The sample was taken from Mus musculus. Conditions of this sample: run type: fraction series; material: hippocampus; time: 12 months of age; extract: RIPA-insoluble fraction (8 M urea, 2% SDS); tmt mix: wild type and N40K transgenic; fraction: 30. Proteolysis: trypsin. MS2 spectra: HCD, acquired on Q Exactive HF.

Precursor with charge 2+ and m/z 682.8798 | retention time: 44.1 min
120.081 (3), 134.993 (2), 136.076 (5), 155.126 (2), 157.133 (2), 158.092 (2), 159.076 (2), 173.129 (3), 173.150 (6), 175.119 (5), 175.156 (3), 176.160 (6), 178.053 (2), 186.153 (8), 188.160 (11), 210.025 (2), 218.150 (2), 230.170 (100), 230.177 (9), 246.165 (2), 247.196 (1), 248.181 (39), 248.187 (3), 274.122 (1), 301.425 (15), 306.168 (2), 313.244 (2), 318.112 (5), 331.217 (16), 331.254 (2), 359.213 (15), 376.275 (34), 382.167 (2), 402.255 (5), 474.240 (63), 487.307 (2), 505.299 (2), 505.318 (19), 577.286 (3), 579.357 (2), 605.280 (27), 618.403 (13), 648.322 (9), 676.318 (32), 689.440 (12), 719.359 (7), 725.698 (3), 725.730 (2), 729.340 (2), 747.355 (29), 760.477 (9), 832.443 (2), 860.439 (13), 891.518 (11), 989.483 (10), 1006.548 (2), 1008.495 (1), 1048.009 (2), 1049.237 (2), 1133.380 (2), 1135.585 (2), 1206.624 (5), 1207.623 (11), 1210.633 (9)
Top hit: [TMT6plex]-EDMAALEK[TMT6plex]
Confidence: almost certain
Alternative assignments: none found
Mods: a TMT 6/10/11-plex tag on the N-terminus and a TMT 6/10/11-plex tag on K8; Monoisotopic mass: 1363.7423 Da; Cleavages seen: 7 of 7; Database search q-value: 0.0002; Measured neutral mass: 1363.745 Da; Stretches of unproven order: none
Fragment matches:
whole tag: 230.170
MAA internal: 274.122
DMA internal: 318.112
a1+: 331.217
b1+: 359.213
y1+: 376.275
b2+: 474.240
y2-H2O+: 487.307
y2+: 505.318
a3+: 577.286
b3+: 605.280
y3+: 618.403
a4+: 648.322
b4+: 676.318
y4+: 689.440
a5+: 719.359
b5-H2O+: 729.340
b5+: 747.355
y5+: 760.477
a6+: 832.443
b6+: 860.439
y6+: 891.518
b7+: 989.483
y7+: 1006.548